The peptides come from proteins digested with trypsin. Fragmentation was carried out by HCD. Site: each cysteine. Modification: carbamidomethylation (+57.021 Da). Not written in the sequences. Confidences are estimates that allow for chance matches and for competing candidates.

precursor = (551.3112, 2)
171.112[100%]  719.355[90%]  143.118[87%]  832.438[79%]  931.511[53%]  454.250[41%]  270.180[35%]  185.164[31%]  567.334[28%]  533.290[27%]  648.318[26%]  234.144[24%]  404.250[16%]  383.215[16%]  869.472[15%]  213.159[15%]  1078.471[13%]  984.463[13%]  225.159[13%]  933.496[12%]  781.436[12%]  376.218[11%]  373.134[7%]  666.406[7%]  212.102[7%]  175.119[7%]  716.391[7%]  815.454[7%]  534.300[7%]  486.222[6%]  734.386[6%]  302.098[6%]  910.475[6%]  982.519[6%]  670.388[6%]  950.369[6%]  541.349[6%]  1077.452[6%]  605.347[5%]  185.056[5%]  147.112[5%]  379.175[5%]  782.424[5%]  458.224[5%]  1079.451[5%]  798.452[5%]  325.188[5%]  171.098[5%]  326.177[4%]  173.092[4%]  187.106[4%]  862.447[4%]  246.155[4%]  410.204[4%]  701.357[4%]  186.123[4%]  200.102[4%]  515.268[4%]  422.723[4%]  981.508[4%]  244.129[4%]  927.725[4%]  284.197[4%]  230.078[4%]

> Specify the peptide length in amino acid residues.
Residues: 11.

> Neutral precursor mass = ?
Result 1100.608 Da; calc: (m/z − 1.00728) × 2.

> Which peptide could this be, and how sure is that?
  AVVLADEGISK [99%]

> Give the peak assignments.
b2 at 171.112, y7 at 719.355, a2 at 143.118, y8 at 832.438, y9 at 931.511, b3 at 270.180, int VL-CO at 185.164, y5 at 533.290, y6 at 648.318, y2 at 234.144, y4 at 404.250, int VL at 213.159, int ADEG at 373.134, int DEG at 302.098, y1 at 147.112, int VLA at 284.197
Likely interfering peptide: KDPNLTAEDVIAHAR (3+, m/z 550.63): y1 at 175.119, b2 at 244.129, y2 at 246.155, y3 at 383.215, y4 at 454.250, y5 at 567.334, y6 at 666.406, y8 at 910.475, y9 at 981.508, b9 at 984.463